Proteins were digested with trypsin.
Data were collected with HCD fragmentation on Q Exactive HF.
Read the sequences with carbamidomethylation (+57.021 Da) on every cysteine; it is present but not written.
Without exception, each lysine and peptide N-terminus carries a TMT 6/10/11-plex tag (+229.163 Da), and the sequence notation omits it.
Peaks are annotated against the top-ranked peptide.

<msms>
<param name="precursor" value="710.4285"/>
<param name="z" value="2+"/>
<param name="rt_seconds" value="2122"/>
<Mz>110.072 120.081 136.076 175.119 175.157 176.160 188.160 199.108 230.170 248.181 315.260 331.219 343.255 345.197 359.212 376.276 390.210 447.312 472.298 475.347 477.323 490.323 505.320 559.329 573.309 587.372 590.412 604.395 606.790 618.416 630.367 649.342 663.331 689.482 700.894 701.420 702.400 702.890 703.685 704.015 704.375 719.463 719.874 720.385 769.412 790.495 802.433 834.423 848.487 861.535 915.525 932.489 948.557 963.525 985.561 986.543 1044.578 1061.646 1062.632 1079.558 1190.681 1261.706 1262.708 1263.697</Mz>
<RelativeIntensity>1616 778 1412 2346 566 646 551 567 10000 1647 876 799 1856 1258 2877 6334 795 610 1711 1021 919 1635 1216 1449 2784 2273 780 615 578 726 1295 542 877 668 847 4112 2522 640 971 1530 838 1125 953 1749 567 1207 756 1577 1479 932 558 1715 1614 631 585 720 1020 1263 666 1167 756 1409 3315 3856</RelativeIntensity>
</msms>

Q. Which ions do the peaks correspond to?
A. 376.276 [y1 +K], 505.320 [y2 +E], 790.495 [y5 +ATL], 861.535 [y6 +A], 948.557 [y7 +S], 1061.646 [y8 +L], 359.212 [b1 +E], 472.298 [b2 +L], 559.329 [b3 +S], 630.367 [b4 +A], 915.525 [b7 +ATL], 1044.578 [b8 +E], 331.219 [a1], 701.420 [precursor-H2O(2+)], 230.170 [intact tag]

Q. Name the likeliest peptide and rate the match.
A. {"ELSAATLEK": 0.99}
Apparently also in the isolation window: DLDFNPNK [z=2] - 490.323 [y2], 573.309 [b3], 587.372 [y3], 834.423 [b5], 848.487 [y5]